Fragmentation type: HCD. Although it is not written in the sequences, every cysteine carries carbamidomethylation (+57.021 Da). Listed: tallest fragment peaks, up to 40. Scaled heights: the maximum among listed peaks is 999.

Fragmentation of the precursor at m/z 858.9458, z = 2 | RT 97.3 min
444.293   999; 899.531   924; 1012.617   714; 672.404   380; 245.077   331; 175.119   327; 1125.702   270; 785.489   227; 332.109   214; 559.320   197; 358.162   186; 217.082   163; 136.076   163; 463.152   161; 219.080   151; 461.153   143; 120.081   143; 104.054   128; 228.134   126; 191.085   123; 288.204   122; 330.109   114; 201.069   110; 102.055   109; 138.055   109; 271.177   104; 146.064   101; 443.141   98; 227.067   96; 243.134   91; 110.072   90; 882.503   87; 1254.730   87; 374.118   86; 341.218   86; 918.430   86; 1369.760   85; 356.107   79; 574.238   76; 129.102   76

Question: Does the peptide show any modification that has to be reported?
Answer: No.

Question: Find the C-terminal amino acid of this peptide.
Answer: R, arginine.

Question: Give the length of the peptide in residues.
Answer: The peptide has 15 residues.

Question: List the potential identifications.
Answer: MSEDELINIIDGVLR
Est. probability: 99%

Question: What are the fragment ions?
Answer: 175.119 is y1, 288.204 is y2, 444.293 is y4, 559.320 is y5, 672.404 is y6, 785.489 is y7, 899.531 is y8, 1012.617 is y9, 1125.702 is y10, 1369.760 is y12, 219.080 is b2, 463.152 is b4, 271.177 is y2-NH3, 882.503 is y8-NH3, 201.069 is b2-H2O, 330.109 is b3-H2O, 191.085 is a2, 217.082 is internal-SE, 227.067 is internal-ED-H2O, 228.134 is internal-IN, 243.134 is internal-EL, 245.077 is internal-ED, 332.109 is internal-SED, 341.218 is internal-LIN, 356.107 is internal-EDE-H2O, 358.162 is internal-DEL, 374.118 is internal-EDE, 461.153 is internal-SEDE, 102.055 is immonium E, 104.054 is immonium M

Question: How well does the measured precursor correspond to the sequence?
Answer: From the calculated m/z, 858.9455, an error of +0.4 ppm follows.